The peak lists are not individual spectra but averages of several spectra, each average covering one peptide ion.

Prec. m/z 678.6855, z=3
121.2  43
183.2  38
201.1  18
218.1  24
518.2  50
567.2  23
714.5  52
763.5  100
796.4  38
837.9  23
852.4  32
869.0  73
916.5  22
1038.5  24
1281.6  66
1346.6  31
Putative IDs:
1) VVVFPFPFQGHFNPVM(ox)R: tentative
What each peak is:
| m/z | ion |
|---|---|
| 518.2 | y4 |
| 916.5 | y7 |
| 869.0 | y14(2+) |

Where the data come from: Derived from Zea mays. Fragmentation was carried out by HCD. Fragments were measured at unit resolution, so match them within 0.5 m/z.